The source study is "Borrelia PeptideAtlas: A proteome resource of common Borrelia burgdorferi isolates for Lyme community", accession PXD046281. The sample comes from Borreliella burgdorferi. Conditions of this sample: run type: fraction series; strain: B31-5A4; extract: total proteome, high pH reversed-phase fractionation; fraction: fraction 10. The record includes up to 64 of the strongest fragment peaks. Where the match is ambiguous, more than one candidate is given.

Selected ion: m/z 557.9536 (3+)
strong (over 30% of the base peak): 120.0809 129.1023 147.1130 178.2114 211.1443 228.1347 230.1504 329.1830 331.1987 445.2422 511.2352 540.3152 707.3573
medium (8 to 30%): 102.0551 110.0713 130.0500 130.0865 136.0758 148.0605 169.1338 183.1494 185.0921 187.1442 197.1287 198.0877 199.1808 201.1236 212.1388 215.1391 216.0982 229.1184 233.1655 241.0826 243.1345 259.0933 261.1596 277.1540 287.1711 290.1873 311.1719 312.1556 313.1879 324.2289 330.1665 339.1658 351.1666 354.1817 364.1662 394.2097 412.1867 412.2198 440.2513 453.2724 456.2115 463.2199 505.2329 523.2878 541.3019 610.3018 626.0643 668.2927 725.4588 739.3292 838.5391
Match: FIEDYLAIPVFC[+57.0215]GK, very high
Formula: C80H118N16O21S | Precursor error: +0.7 ppm | Matched intensity: 29% | Bonds covered: 8 of 13
Assignments: 147.11 y1 +K, 364.17 y3 +C[+57.0215]G, 511.24 y4 +F, 610.30 y5 +V, 707.36 y6 +P, 354.18 y6²⁺, 261.16 b2 +FI, 505.23 b4 +ED, 668.29 b5 +Y, 129.10 y1-H2O, 130.09 y1-NH3, 233.17 a2, 463.22 DYLA internal, 102.06 imm E, 120.08 imm F, 136.08 imm Y